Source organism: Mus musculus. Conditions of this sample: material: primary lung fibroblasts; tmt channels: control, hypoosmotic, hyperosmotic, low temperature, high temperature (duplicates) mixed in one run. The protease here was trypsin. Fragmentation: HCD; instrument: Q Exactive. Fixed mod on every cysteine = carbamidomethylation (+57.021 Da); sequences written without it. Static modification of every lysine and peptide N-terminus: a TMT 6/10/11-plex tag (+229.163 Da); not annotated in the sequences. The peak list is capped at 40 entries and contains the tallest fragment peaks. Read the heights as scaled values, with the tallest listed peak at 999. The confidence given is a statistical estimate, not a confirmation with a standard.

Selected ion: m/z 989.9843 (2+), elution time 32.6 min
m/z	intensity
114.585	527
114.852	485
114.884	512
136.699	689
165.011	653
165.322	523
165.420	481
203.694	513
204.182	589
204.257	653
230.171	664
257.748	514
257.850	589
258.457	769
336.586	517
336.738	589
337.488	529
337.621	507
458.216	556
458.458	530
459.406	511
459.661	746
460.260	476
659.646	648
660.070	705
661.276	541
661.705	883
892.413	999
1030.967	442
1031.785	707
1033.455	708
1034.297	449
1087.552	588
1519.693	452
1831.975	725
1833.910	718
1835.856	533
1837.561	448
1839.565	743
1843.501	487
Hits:
- TEGAQGSQVPGSSSNSTR | 60%
Observed mass: 1977.954 Da
Peaks accounted for:
114.585	527	?
114.852	485	?
114.884	512	?
136.699	689	?
165.011	653	?
165.322	523	?
165.420	481	?
203.694	513	?
204.182	589	?
204.257	653	?
230.171	664	whole tag
257.748	514	?
257.850	589	?
258.457	769	?
336.586	517	?
336.738	589	?
337.488	529	?
337.621	507	?
458.216	556	?
458.458	530	?
459.406	511	?
459.661	746	?
460.260	476	b2
659.646	648	?
660.070	705	?
661.276	541	?
661.705	883	?
892.413	999	y9
1030.967	442	?
1031.785	707	?
1033.455	708	?
1034.297	449	?
1087.552	588	b9
1519.693	452	y16
1831.975	725	?
1833.910	718	?
1835.856	533	?
1837.561	448	?
1839.565	743	?
1843.501	487	?